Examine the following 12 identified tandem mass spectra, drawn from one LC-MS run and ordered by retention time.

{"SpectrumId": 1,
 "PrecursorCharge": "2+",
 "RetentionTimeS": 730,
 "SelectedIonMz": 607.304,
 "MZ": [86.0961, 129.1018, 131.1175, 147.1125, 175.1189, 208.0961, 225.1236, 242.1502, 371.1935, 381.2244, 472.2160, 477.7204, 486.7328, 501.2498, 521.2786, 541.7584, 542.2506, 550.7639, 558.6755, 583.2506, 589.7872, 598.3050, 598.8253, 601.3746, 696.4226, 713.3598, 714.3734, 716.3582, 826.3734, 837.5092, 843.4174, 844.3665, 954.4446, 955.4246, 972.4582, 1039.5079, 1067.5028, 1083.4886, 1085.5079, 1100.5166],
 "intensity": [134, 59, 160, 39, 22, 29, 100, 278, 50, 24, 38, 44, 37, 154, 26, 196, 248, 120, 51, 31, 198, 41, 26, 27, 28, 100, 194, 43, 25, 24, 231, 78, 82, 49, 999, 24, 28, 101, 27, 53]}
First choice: LQEEGRPPC(cam)K 0.99
PTMs: carbamidomethylation on C9; Monoisotopic mass: 1212.5921 Da; Share of listed intensity explained: 80%; Bond coverage: 6 of 9
What each peak is:
86.0961  L/I immonium
129.1018  y1-H2O+
147.1125  y1+
225.1236  b2-NH3+
242.1502  b2+
371.1935  b3+
472.2160  int(EEGR)
486.7328  y8++
501.2498  y4+
541.7584  y9-H2O++
542.2506  y9-NH3++
550.7639  y9++
598.3050  p-H2O++
713.3598  b6+
714.3734  y6+
843.4174  y7+
954.4446  y8-H2O+
955.4246  y8-NH3+
972.4582  y8+
1039.5079  a9+
1067.5028  b9+
1083.4886  y9-NH3+
1100.5166  y9+

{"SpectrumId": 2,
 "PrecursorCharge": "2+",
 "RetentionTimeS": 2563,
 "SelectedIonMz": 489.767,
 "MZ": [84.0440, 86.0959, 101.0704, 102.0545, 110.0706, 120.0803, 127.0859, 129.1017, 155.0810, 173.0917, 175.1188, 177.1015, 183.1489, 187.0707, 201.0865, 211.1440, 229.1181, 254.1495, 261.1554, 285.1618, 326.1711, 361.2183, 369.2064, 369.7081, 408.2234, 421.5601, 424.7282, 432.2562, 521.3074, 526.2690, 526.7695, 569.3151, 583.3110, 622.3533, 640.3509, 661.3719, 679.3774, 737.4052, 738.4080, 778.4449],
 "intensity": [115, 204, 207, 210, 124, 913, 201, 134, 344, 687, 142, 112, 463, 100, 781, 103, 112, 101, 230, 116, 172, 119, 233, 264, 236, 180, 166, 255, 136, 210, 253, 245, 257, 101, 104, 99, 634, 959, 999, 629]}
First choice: AEVGTLFNK 0.99
PTMs: none; Monoisotopic mass: 977.5182 Da; Share of listed intensity explained: 44%; Bond coverage: 6 of 8
What each peak is:
84.0440  E-H2O immonium
86.0959  L/I immonium
102.0545  E immonium
120.0803  F immonium
129.1017  y1-H2O+
173.0917  a2+
201.0865  b2+
261.1554  y2+
408.2234  y3+
521.3074  y4+
622.3533  y5+
661.3719  y6-H2O+
679.3774  y6+
778.4449  y7+

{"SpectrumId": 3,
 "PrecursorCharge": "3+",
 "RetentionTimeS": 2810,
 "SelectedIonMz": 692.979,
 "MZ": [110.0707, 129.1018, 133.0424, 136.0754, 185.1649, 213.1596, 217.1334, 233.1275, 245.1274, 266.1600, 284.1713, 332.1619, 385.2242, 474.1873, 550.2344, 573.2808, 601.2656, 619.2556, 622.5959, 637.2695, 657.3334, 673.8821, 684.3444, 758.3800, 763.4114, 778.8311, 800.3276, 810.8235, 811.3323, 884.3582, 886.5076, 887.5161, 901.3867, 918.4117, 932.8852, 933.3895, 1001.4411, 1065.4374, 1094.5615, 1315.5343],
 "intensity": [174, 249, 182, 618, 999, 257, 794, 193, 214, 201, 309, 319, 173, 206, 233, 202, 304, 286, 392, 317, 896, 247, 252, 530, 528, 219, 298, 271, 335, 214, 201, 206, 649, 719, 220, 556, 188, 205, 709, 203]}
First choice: LVPFSAM(ox)SYM(ox)C(cam)TGSQTHK 0.99
PTMs: oxidation on M7, oxidation on M10 and carbamidomethylation on C11; Monoisotopic mass: 2075.9115 Da; Share of listed intensity explained: 66%; Bond coverage: 10 of 17
What each peak is:
110.0707  H immonium
129.1018  y1-H2O+
133.0424  C(cam) immonium
136.0754  Y immonium
185.1649  a2+
213.1596  b2+
217.1334  int(PF-CO)
245.1274  int(PF)
266.1600  y2-H2O+
284.1713  y2+
332.1619  int(PFS)
385.2242  y3+
550.2344  int(PFSAM(ox))
657.3334  y6+
758.3800  y7+
778.8311  y14-CH4SO++
810.8235  y14++
811.3323  y14++ isotope
884.3582  y15++
901.3867  y8-NH3+
918.4117  y8+
932.8852  y16++
1001.4411  y9-CH4SO+
1065.4374  y9+
1315.5343  y11+

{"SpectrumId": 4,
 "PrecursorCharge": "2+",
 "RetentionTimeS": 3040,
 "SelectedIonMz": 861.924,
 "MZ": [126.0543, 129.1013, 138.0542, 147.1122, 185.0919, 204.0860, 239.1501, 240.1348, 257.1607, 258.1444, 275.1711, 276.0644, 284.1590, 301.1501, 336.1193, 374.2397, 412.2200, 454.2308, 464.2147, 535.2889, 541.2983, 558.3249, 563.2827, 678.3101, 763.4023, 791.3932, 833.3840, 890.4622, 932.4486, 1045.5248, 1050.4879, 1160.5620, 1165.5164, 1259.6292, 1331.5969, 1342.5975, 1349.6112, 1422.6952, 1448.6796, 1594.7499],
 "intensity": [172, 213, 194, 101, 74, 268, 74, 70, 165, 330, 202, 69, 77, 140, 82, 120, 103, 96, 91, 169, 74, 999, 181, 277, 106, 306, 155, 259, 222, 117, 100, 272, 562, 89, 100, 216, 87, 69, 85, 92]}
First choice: KGDYVDIVC(cam)DPSVQK 0.99
PTMs: carbamidomethylation on C9; Monoisotopic mass: 1721.8294 Da; Share of listed intensity explained: 83%; Bond coverage: 12 of 14
What each peak is:
129.1013  y1-H2O+
147.1122  y1+
185.0919  int(PS)
257.1607  y2-H2O+
258.1444  y2-NH3+
275.1711  y2+
276.0644  int(C(cam)D)
284.1590  int(PSV)
301.1501  b3+
336.1193  int(GDY)
374.2397  y3+
412.2200  int(PSVQ)
464.2147  b4+
535.2889  a5+
541.2983  y5-NH3+
558.3249  y5+
563.2827  b5+
678.3101  b6+
763.4023  a7+
791.3932  b7+
833.3840  y7+
890.4622  b8+
932.4486  y8+
1050.4879  b9+
1160.5620  y10+
1165.5164  b10+
1259.6292  y11+
1331.5969  b12-H2O+
1349.6112  b12+
1422.6952  y12+
1448.6796  b13+
1594.7499  y14+

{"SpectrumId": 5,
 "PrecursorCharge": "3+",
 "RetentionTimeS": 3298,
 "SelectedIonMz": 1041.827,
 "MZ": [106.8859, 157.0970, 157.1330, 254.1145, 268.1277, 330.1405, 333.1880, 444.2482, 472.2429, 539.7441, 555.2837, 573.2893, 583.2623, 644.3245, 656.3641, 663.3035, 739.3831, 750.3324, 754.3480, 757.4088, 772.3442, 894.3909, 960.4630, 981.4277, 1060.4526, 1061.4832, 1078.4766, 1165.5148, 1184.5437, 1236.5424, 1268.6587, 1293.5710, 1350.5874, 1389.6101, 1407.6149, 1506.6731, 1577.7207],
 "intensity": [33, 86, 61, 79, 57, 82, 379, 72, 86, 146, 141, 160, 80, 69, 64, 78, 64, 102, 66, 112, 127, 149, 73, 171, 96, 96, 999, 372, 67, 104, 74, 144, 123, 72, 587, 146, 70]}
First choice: ALPSSSLTPTSTSGTGTAVGGGASPSGSSTNDGTR 0.90
PTMs: none; Monoisotopic mass: 3122.4600 Da; Share of listed intensity explained: 80%; Bond coverage: 15 of 34
What each peak is:
157.0970  int(VG)
157.1330  a2+
333.1880  y3+
472.2429  int(PSSSL)
539.7441  y11++
573.2893  int(PSSSLT)
583.2623  y12++
656.3641  b7+
663.3035  y6+
750.3324  y7+
757.4088  b8+
894.3909  y9+
981.4277  y10+
1060.4526  y11-H2O+
1078.4766  y11+
1165.5148  y12+
1236.5424  y13+
1293.5710  y14+
1350.5874  y15+
1389.6101  y16-H2O+
1407.6149  y16+
1506.6731  y17+
1577.7207  y18+

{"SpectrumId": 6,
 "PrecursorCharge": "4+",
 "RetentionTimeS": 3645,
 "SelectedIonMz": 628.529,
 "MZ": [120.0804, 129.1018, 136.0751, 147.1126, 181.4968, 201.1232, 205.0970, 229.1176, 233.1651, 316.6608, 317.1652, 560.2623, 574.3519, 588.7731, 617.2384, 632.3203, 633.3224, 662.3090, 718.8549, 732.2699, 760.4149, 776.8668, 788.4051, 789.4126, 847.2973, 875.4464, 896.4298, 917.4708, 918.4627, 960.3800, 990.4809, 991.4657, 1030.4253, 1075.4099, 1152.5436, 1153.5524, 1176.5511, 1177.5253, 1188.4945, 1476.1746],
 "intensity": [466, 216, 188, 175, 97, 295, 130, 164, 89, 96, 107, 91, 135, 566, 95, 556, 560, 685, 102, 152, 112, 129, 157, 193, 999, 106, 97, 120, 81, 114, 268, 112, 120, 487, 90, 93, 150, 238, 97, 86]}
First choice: KEEDDDDIDLFGEDDADKEAVK 0.99
PTMs: none; Monoisotopic mass: 2510.0820 Da; Share of listed intensity explained: 64%; Bond coverage: 13 of 21
What each peak is:
120.0804  F immonium
129.1018  y1-H2O+
147.1126  y1+
201.1232  int(DI-CO)
205.0970  int(FG)
229.1176  int(DI)
560.2623  y10++
574.3519  y5+
588.7731  y11++
617.2384  b5+
662.3090  y12++
718.8549  y13++
732.2699  b6+
760.4149  y7+
847.2973  b7+
875.4464  y8+
960.3800  b8+
990.4809  y9+
1075.4099  b9+
1176.5511  y11+
1188.4945  b10+

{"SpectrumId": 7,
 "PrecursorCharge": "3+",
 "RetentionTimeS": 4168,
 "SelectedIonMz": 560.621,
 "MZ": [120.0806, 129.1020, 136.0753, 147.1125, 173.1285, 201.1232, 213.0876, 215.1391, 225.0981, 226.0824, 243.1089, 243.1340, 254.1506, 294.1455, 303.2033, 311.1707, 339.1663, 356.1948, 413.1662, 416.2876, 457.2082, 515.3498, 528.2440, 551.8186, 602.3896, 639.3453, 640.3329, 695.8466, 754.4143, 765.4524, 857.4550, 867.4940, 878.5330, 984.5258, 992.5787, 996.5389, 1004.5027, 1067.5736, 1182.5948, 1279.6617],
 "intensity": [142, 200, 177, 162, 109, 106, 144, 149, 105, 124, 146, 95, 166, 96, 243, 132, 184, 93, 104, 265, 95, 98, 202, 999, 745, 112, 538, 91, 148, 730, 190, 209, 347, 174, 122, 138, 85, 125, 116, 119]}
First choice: ASLEPDAELLLHDEK 0.99
PTMs: none; Monoisotopic mass: 1678.8414 Da; Share of listed intensity explained: 28%; Bond coverage: 8 of 14
What each peak is:
129.1020  y1-H2O+
147.1125  y1+
254.1506  b3-H2O+
413.1662  int(EPDA)
528.2440  y4+
640.3329  y11++
695.8466  y12-H2O++
754.4143  y6+
867.4940  y7+
996.5389  y8+
1067.5736  y9+
1182.5948  y10+
1279.6617  y11+
Probable second peptide in the scan: QNLYSVLGVK, charge 2, m/z 560.82; its peaks: b2+ 243.1089, y3+ 303.2033, b3+ 356.1948, y4+ 416.2876, y6+ 602.3896, y7+ 765.4524, y8+ 878.5330, y9+ 992.5787

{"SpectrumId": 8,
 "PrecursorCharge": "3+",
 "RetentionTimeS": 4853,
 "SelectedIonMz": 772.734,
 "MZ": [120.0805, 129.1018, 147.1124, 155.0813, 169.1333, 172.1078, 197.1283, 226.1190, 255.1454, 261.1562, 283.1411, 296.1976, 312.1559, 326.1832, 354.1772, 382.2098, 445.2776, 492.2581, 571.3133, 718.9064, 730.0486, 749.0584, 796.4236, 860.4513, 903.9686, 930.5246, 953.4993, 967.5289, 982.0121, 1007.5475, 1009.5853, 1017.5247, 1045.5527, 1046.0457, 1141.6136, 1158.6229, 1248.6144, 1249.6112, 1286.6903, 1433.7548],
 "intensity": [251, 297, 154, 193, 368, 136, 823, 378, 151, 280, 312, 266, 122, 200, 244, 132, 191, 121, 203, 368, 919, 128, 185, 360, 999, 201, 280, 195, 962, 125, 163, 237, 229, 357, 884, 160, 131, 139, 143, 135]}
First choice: AGPGAGVSGASAFQLDKVEEALNK 0.99
PTMs: none; Monoisotopic mass: 2315.1757 Da; Share of listed intensity explained: 77%; Bond coverage: 17 of 23
What each peak is:
120.0805  F immonium
129.1018  y1-H2O+
147.1124  y1+
155.0813  int(GP)
226.1190  b3+
255.1454  a4+
261.1562  y2+
283.1411  b4+
326.1832  a5+
354.1772  b5+
382.2098  int(PGAGV)
445.2776  y4+
492.2581  b7-H2O+
571.3133  y10-NH3++
730.0486  y22+++
749.0584  y23+++
796.4236  y14++
860.4513  y16++
903.9686  y17++
930.5246  y8+
953.4993  y18++
982.0121  y19++
1017.5247  y20++
1045.5527  y9+
1046.0457  y21++
1141.6136  y10-NH3+
1158.6229  y10+
1286.6903  y11+
1433.7548  y12+

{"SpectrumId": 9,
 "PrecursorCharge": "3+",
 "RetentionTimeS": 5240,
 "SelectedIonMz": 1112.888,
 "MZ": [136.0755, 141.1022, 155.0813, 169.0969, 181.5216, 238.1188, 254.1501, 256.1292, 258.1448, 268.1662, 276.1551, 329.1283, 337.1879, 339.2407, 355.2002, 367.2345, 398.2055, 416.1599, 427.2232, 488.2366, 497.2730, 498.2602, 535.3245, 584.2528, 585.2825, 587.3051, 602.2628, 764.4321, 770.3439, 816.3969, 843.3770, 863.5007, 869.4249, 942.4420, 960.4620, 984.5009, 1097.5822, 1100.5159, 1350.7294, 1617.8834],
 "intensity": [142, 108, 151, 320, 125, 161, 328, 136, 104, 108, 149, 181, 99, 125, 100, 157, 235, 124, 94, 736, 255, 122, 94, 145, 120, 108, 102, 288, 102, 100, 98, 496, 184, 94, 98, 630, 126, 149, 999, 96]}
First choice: ETTLASEEVSAPASVSC(cam)PAVPGVLPASAAVPDEK 0.90
PTMs: carbamidomethylation on C17; Monoisotopic mass: 3335.6443 Da; Share of listed intensity explained: 78%; Bond coverage: 8 of 33
What each peak is:
141.1022  int(AP-CO)
155.0813  int(PG)
169.0969  int(AP)
238.1188  int(SAP-H2O)
254.1501  int(VPG)
256.1292  int(SAP)
258.1448  y2-H2O+
268.1662  int(PAV)
276.1551  y2+
329.1283  int(C(cam)PA)
355.2002  int(VSAP)
367.2345  int(PGVL)
398.2055  int(PASAA)
416.1599  int(SC(cam)PA)
427.2232  b4-H2O+
488.2366  y4+
497.2730  int(PASAAV)
498.2602  b5-H2O+
535.3245  int(PGVLPA)
585.2825  b6-H2O+
587.3051  y5+
602.2628  int(PASVSC(cam))
843.3770  b8-H2O+
942.4420  b9-H2O+
960.4620  b9+
984.5009  y10+
1097.5822  y11+
1100.5159  b11-H2O+
1350.7294  y14+
1617.8834  y17+

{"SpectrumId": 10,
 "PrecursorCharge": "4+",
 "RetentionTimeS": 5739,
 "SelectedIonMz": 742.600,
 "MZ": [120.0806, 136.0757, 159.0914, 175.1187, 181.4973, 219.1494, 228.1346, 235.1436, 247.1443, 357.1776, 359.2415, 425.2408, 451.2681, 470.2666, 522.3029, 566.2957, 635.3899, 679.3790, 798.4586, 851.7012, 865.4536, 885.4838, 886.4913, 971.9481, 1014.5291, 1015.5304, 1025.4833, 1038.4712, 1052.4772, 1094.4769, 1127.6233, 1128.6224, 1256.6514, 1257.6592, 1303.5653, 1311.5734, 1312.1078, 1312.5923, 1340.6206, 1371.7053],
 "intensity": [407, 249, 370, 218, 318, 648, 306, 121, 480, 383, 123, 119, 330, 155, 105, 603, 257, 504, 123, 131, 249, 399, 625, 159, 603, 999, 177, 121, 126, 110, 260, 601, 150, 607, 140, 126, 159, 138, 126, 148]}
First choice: VFVYEEELHGHPLNYDC(cam)WIDYIR 0.90
PTMs: carbamidomethylation on C17; Monoisotopic mass: 2966.3698 Da; Share of listed intensity explained: 40%; Bond coverage: 10 of 22
What each peak is:
120.0806  F immonium
136.0757  Y immonium
159.0914  W immonium
175.1187  y1+
219.1494  a2+
247.1443  b2+
451.2681  y3+
566.2957  y4+
679.3790  y5+
865.4536  y6+
971.9481  b16++
1025.4833  y7+
1303.5653  y9+
1311.5734  y20++
1340.6206  b11+
Probable second peptide in the scan: LNELESYLYALR, charge 2, m/z 742.39; its peaks: b2+ 228.1346, b3+ 357.1776, y3+ 359.2415, y4+ 522.3029, y5+ 635.3899, y7+ 885.4838, y10+ 1256.6514

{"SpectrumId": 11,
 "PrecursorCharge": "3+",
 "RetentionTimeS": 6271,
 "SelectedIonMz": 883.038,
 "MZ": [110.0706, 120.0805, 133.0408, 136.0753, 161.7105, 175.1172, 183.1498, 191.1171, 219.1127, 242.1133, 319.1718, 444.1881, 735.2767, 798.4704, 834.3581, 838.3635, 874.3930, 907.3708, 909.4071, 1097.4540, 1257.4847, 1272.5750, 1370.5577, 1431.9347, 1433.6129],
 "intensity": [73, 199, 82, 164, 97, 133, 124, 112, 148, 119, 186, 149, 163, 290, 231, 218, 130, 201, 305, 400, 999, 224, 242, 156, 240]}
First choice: VMC(cam)EASGVPTNMIC(cam)GMAC(cam)MLDSGR 0.90
PTMs: carbamidomethylation on C3, carbamidomethylation on C14 and carbamidomethylation on C18; Monoisotopic mass: 2646.0861 Da; Share of listed intensity explained: 60%; Bond coverage: 9 of 23
What each peak is:
175.1172  y1+
319.1718  y3+
444.1881  int(PTNM)
735.2767  b7+
834.3581  b8+
838.3635  y7+
907.3708  y16++
909.4071  y8+
1097.4540  y10+
1257.4847  y11+
1370.5577  y12+

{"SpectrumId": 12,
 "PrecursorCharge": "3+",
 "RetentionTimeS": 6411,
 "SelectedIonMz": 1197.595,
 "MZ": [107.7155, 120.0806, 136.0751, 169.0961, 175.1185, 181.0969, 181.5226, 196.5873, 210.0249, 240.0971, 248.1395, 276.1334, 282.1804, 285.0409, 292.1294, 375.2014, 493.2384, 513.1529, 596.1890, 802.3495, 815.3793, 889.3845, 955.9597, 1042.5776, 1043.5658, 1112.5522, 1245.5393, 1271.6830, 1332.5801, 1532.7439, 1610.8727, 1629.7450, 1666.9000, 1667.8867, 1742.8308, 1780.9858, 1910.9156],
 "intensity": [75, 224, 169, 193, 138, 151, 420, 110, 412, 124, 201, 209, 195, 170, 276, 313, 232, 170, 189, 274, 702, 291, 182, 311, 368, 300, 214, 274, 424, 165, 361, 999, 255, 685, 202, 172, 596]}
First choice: QFVLSQQSGGSTSFLLPALPSLSENLSGHDSSGSR 0.90
PTMs: none; Monoisotopic mass: 3589.7649 Da; Share of listed intensity explained: 52%; Bond coverage: 11 of 34
What each peak is:
120.0806  F immonium
169.0961  int(PA)
175.1185  y1+
248.1395  a2+
276.1334  b2+
282.1804  int(LPA)
375.2014  b3+
493.2384  y5+
802.3495  y8+
815.3793  y16++
889.3845  y9+
955.9597  y19++
1245.5393  y12+
1332.5801  y13+
1629.7450  y16+
1742.8308  y17+
1910.9156  y19+

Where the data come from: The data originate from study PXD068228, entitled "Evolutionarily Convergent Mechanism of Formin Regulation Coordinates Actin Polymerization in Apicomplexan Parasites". Source species: Toxoplasma gondii ME49. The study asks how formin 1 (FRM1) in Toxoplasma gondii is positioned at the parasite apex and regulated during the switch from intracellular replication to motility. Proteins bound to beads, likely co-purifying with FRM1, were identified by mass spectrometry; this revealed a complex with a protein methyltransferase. Experimental condition: strain: ME49; extract: in-gel tryptic digest. The digesting enzyme was trypsin. Analysis was carried out on Orbitrap Eclipse.